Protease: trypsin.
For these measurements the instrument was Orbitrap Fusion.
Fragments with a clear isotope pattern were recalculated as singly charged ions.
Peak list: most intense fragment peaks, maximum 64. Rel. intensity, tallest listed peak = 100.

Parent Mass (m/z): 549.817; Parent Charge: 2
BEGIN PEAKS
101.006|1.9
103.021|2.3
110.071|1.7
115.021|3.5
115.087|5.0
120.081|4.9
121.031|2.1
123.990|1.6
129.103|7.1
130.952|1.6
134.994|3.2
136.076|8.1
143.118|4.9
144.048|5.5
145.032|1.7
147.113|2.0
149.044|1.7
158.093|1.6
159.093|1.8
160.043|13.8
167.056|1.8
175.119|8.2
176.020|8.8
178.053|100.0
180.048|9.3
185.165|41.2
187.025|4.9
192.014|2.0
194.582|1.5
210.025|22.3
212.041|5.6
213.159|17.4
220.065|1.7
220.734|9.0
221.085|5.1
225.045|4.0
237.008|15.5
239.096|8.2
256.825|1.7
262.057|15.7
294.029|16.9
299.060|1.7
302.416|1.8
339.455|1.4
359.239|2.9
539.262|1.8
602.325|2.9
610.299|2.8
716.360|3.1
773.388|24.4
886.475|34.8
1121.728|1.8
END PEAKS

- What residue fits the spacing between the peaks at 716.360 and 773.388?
  A gap of 57.028 fits glycine (G), residue mass 57.021.

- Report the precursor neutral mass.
  1097.619 Da, i.e. (m/z − 1.00728) × 2.

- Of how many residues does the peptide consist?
  10 residues in total.

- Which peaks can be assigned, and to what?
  {"y_1-NH3+": 158.09, "y_1+": 175.12, "a_2+": 185.17, "b_2+": 213.16, "y_3+": 359.24, "y_5+": 602.33, "y_6+": 716.36, "y_7+": 773.39, "y_8+": 886.48}

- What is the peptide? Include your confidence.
  LVLGNQDLAR
Probability: 0.99
Other candidates: none in contention